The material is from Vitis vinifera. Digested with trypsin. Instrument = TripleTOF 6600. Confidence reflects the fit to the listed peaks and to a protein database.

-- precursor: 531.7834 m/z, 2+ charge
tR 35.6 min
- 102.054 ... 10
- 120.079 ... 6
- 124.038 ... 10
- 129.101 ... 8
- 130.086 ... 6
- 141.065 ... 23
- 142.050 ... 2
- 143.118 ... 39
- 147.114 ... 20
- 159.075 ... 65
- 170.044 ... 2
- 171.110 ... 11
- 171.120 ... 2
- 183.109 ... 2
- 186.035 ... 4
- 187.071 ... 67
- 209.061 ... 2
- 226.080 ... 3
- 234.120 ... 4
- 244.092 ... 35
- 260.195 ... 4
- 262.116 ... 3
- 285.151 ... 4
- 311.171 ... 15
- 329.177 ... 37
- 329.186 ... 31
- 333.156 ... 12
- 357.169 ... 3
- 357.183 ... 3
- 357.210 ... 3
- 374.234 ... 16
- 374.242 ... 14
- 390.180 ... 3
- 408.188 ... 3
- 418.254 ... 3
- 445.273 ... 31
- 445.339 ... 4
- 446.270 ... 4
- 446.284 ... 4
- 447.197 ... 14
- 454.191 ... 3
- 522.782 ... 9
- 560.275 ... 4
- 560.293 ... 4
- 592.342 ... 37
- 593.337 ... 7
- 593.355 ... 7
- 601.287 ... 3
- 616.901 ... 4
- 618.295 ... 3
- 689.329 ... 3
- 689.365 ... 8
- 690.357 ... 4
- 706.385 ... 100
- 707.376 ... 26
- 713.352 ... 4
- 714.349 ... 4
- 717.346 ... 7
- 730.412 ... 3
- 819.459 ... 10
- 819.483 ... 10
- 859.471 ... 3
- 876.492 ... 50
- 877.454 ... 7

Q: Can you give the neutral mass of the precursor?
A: 1061.552 Da [(m/z − 1.00728) × 2].

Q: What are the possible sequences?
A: GEGINFANIK, high, 99%

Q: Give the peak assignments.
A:
Imm-E: 102.054
Imm-F: 120.079
y1-18: 129.101
y1-17: 130.086
internal GI-28: 143.118
y1: 147.114
a2: 159.075
internal GI: 171.110
b2: 187.071
b3-18: 226.080
internal NF-28: 234.120
b3: 244.092
y2: 260.195
internal NF: 262.116
internal GIN: 285.151
a4: 329.177
internal NFA: 333.156
b4: 357.183
y3-17: 357.210
y3: 374.242
y4: 445.273
y4 iso1: 446.270
y4 iso1: 446.284
internal NFAN: 447.197
b5-17: 454.191
precursor-18(2+): 522.782
y5: 592.342
y5 iso1: 593.337
y5 iso1: 593.355
b6: 618.295
b7: 689.329
y6-17: 689.365
y6-17 iso1: 690.357
y6: 706.385
y7: 819.483
y8-17: 859.471
y8: 876.492

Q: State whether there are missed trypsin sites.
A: The peptide contains none.

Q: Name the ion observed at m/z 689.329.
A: That peak, m/z 689.329, is b7: the first 7 residues (GEGINFA), charge 1+.

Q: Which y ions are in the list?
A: y1, y2, y3, y4, y5, y6, y7 and y8.